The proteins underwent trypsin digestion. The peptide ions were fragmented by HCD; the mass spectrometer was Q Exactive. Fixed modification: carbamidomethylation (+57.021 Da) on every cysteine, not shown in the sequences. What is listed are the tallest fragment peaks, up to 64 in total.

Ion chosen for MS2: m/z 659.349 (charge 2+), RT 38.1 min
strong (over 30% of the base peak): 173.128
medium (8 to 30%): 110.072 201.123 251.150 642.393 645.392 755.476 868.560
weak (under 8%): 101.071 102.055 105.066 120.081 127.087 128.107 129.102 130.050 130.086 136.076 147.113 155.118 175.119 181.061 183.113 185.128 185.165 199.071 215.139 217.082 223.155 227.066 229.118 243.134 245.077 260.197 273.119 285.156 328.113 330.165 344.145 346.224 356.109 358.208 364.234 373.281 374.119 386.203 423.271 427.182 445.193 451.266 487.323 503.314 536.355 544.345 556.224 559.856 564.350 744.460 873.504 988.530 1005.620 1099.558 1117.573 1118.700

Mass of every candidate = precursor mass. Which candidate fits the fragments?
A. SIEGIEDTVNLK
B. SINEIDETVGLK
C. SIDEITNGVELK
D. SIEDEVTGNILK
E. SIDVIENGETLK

D; SIEDEVTGNILK. Match counts for b and y ions: 6 for A, 4 for B, 6 for C, 13 for D and 4 for E.

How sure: 99%
Explained peaks: 102.055: immonium E, 129.102: y1-18, 130.086: y1-17, 147.113: y1, 173.128: a2, 183.113: b2-18, 201.123: b2, 215.139: IE-28 internal, 217.082: ED-28 internal, 227.066: ED-18 internal, 229.118: EV internal, 243.134: IE internal, 245.077: ED internal, 260.197: y2, 273.119: TGN internal, 285.156: GNI internal, 330.165: b3, 344.145: DEV internal, 356.109: EDE-18 internal, 373.281: y3, 374.119: EDE internal, 386.203: TGNI internal, 427.182: b4-18, 445.193: b4, 487.323: y4, 544.345: y5, 556.224: b5-18, 645.392: y6, 744.460: y7, 873.504: y8, 988.530: y9, 1099.558: y10-18, 1117.573: y10
Looks chimeric with: TVLHLIPSGILR, 2+, precursor 659.91. Ions: 175.119: y1, 451.266: b4, 564.350: b5, 642.393: y6, 755.476: y7, 868.560: y8, 1005.620: y9, 1118.700: y10